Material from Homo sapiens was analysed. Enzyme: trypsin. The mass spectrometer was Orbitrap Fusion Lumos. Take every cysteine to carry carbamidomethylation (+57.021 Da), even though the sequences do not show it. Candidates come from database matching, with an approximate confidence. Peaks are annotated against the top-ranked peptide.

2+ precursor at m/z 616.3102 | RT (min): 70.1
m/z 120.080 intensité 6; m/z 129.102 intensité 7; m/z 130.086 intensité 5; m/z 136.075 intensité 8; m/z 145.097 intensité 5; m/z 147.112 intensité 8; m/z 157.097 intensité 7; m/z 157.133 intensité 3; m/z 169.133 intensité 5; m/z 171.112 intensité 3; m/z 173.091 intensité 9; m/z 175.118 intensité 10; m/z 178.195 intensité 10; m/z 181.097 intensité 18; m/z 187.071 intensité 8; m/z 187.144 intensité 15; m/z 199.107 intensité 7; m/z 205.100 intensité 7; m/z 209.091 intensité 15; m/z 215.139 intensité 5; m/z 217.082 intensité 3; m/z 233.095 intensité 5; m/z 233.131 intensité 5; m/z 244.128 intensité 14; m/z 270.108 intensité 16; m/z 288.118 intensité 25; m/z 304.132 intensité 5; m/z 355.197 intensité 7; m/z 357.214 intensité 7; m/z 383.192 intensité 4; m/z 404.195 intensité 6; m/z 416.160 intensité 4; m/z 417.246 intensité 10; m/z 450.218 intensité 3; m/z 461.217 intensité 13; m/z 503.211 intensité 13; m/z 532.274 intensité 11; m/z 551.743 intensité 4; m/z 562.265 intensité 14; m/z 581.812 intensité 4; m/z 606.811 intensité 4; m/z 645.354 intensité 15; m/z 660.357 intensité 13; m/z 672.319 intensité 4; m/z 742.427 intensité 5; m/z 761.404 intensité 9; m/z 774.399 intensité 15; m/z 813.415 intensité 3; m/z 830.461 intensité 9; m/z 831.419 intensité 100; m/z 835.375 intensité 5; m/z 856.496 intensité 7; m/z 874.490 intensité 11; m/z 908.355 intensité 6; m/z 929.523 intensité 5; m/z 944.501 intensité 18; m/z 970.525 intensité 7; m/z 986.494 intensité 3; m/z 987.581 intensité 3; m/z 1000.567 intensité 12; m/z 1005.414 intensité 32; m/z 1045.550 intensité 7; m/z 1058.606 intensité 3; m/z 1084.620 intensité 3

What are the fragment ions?
175.118 is y1 +R, 417.246 is y3 +LE, 532.274 is y4 +D, 645.354 is y5 +L, 774.399 is y6 +E, 831.419 is y7 +G, 944.501 is y8 +L, 1045.550 is y9 +T, 187.071 is b2 +AD, 288.118 is b3 +T, 813.415 is y7-H2O, 270.108 is b3-H2O, 383.192 is b4-H2O

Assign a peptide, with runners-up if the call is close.
1. ADTLGELDLER (99%)